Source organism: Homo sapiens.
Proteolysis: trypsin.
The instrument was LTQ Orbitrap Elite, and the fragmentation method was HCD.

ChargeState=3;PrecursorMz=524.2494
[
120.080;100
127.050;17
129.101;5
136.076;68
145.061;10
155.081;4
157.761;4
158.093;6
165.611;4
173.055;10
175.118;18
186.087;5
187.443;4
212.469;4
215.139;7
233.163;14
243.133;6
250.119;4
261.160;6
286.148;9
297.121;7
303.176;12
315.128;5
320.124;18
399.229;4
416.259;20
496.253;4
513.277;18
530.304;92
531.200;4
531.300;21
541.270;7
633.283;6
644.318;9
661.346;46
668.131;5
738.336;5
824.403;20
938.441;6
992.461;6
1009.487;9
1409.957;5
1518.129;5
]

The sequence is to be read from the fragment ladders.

Taking the precursor at m/z 524.2494 with its charge of 3+, we get a neutral mass of 1569.726 Da.

y ladder from the C-terminus, baseline water + proton = 19.018:
y1 175.118: +156.100 = R
y2 303.176: +128.058 = Q
y3 416.259: +113.083 = L/I
y4 530.304: +114.045 = N
y5 661.346: +131.042 = M
y6 824.403: +163.057 = Y
y7 938.441: +114.038 = N
y8 1009.487: +71.046 = A
From the last y ion up to MH+: 561.25 = residues left unassigned

Take a proton (1.007) as the start and read the b series from the N-terminus:
b2 173.055: +172.048 = a gap that may be D + G (this step gives no order)
b3 320.124: +147.069 = F
b? 633.283: +313.159 = residues left unassigned

The complement of y 1009.487 lies 242.13 from b 320.124: a gap that may be E + L/I, or K + N (this step gives no order)

So far the sequence reads [172.048 Da]F[242.13 Da]ANYMNLQR, with masses in place of the unread parts. Any L could be I.

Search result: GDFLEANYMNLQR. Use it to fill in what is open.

172.048 = GD (calculated 172.048)
242.13 = LE (calculated 242.127)
Whole peptide: calculated 1569.725 Da, measured 1569.726.

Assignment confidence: 99%
Assigned peaks: Imm-F = 120.080; y4+ = 530.304; Imm-Y = 136.076; y5+ = 661.346; y6+ = 824.403; y3+ = 416.259; b3+ = 320.124; y1+ = 175.118; y4-NH3+ = 513.277; int. FL-CO = 233.163; y2+ = 303.176; b2+ = 173.055; a2+ = 145.061; y2-NH3+ = 286.148; y5-NH3+ = 644.318; y8+ = 1009.487; int. LE-CO = 215.139; int. EAN-H2O = 297.121; y7+ = 938.441; y1-NH3+ = 158.093; int. FL = 261.160; int. LE = 243.133; y8-NH3+ = 992.461; b6+ = 633.283; int. AN = 186.087; int. EAN = 315.128; y3-NH3+ = 399.229